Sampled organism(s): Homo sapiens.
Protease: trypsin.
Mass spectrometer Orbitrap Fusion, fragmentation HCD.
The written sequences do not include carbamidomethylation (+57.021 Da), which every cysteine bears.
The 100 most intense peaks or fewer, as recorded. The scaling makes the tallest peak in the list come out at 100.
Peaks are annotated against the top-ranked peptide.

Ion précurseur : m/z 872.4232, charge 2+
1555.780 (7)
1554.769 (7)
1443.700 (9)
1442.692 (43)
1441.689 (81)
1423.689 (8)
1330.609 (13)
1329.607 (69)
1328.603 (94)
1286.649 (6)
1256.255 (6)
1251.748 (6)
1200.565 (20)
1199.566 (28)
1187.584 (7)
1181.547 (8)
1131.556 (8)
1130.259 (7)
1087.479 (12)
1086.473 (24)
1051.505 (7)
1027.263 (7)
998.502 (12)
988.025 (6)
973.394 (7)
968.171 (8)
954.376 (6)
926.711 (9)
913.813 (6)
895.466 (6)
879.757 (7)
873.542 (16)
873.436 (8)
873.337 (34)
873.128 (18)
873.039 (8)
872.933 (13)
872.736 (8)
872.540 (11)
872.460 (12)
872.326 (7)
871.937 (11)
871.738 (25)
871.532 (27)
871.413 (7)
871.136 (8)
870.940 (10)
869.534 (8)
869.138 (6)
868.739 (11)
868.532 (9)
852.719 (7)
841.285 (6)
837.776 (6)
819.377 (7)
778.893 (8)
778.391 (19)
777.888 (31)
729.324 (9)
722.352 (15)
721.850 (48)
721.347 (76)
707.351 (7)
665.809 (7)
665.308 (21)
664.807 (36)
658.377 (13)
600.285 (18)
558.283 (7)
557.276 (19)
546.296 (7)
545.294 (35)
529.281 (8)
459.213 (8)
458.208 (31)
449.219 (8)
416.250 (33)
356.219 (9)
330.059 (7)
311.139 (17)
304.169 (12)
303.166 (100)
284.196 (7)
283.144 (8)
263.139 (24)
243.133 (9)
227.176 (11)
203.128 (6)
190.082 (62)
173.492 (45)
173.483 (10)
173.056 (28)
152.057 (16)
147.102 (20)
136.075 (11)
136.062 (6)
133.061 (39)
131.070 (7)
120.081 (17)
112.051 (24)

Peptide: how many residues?
Peptide length = 15 residues.

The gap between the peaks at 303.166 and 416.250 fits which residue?
A difference of 113.084 is observed; it matches leucine or isoleucine (L/I), residue mass 113.084.

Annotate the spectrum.
133.061 -> y1 | 190.082 -> y2 | 303.166 -> y3 | 416.250 -> y4 | 545.294 -> y5 | 658.377 -> y6 | 1187.584 -> y11 | 1286.649 -> y12 | 311.139 -> b2 | 458.208 -> b3 | 557.276 -> b4 | 729.324 -> b6 | 973.394 -> b8 | 1086.473 -> b9 | 1199.566 -> b10 | 1328.603 -> b11 | 1441.689 -> b12 | 1554.769 -> b13 | 173.056 -> y2-NH3 | 998.502 -> y9-NH3 | 1181.547 -> b10-H2O | 1423.689 -> b12-H2O | 283.144 -> a2 | 529.281 -> a4 | 227.176 -> int LL | 243.133 -> int LE | 284.196 -> int IIG | 356.219 -> int LLE | 120.081 -> F immonium | 136.075 -> Y immonium | 304.169 -> y3 13C | 459.213 -> b3 13C | 546.296 -> y5 13C | 558.283 -> b4 13C | 1087.479 -> b9 13C | 1200.565 -> b10 13C | 1329.607 -> b11 13C | 1330.609 -> b11 13C2 | 1442.692 -> b12 13C | 1443.700 -> b12 13C2 | 1555.780 -> b13 13C

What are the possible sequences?
FYFVGDEDLLEIIGN [probable, 90%]

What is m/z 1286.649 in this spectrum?
The ion y12 accounts for m/z 1286.649: the last 12 residues (VGDEDLLEIIGN), charge 1+.

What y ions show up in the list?
y1, y2, y3, y4, y5, y6, y11 and y12.